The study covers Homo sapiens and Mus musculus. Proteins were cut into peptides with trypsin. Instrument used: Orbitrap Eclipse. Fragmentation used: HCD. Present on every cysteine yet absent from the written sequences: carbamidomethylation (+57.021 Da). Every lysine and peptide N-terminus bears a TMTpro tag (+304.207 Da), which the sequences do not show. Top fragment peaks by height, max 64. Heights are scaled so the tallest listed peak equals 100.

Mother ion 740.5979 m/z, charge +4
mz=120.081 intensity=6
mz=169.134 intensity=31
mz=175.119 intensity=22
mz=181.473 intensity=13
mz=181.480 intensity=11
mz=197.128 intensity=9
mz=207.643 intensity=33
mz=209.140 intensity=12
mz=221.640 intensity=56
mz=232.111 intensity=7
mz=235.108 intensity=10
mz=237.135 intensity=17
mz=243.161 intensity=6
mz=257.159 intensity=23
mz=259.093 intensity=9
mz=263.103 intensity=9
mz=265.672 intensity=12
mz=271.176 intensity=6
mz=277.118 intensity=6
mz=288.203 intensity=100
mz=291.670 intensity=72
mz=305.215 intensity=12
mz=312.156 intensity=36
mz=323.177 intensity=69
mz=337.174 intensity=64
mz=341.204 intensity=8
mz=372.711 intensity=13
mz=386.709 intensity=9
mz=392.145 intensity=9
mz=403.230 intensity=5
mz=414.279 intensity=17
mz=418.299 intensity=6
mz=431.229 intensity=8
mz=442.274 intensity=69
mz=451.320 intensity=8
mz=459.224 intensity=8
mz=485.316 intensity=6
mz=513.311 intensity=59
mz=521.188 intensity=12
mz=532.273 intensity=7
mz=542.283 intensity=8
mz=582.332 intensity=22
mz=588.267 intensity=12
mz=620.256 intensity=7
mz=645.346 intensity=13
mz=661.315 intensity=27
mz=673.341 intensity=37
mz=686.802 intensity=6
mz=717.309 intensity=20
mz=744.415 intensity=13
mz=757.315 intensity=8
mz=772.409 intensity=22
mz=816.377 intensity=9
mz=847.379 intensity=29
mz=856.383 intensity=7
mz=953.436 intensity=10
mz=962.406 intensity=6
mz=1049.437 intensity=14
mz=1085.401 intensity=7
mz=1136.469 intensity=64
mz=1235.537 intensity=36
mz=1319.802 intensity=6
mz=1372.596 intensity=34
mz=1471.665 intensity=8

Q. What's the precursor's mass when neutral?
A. 2958.362 Da, found by subtracting 1.00728 from the m/z and multiplying the difference by 4.

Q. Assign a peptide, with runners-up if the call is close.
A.
* HACVPVDFEEVHVSSN(deam)ADEEDIR (0.99)

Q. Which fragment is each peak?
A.
120.081 → F immonium
169.134 → int. VP-CO
175.119 → y(1)
197.128 → int. VP
209.140 → int. VH-CO
221.640 → b(1)++
235.108 → int. DF-CO
237.135 → int. VH
257.159 → b(2)++
259.093 → int. EE
263.103 → int. DF
271.176 → y(2)-NH3
277.118 → int. FE
288.203 → y(2)
305.215 → cleaved tag
312.156 → int. PVD
337.174 → b(3)++
386.709 → b(4)++
392.145 → int. DFE
403.230 → y(3)
414.279 → a(1)
442.274 → b(1)
459.224 → int. PVDF
485.316 → a(2)
513.311 → b(2)
521.188 → int. DFEE
532.273 → y(4)
542.283 → b(7)++
588.267 → int. PVDFE
645.346 → a(3)
661.315 → y(5)
673.341 → b(3)
686.802 → y(12)++
717.309 → int. PVDFEE
744.415 → a(4)
772.409 → b(4)
847.379 → y(7)
962.406 → y(8)
1049.437 → y(9)
1136.469 → y(10)
1235.537 → y(11)
1372.596 → y(12)
1471.665 → y(13)